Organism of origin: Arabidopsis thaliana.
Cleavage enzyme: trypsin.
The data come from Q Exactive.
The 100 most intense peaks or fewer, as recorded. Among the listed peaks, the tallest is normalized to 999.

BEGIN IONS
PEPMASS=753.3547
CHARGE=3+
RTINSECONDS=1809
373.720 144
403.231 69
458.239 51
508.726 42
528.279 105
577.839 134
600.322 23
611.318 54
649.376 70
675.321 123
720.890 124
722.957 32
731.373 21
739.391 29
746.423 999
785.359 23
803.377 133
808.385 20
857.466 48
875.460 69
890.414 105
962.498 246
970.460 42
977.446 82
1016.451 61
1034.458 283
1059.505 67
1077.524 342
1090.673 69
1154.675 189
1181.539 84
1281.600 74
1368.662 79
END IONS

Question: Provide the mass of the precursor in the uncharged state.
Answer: 2257.042 Da, which is the difference m/z − 1.00728 multiplied by 3.

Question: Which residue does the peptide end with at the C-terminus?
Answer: Lysine, written K.

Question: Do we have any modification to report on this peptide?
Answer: Yes: oxidation on M6.

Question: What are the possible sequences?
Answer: KAQEAM(+15.99)QSSGFDSEPVFNAAK
Chance of being right: 0.99
Alternative assignments: none in contention

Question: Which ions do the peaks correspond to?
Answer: 403.23: y4, 649.38: y6, 746.42: y7, 373.72: y7++, 875.46: y8, 962.50: y9, 1077.52: y10, 1281.60: y12, 1368.66: y13, 528.28: b5, 675.32: b6, 803.38: b7, 890.41: b8, 977.45: b9, 1034.46: b10, 1181.54: b11, 857.47: y8-H2O, 1059.51: y10-H2O, 611.32: b6-CH4SO, 785.36: b7-H2O, 970.46: b10-CH4SO, 1016.45: b10-H2O, 508.73: b10-H2O++, 458.24: int(PVFN), 600.32: int(PVFNAA)

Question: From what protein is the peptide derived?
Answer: Calcium sensing receptor, chloroplastic (CAS, Q9FN48), residues 134 to 154 (shared; other genes: 2).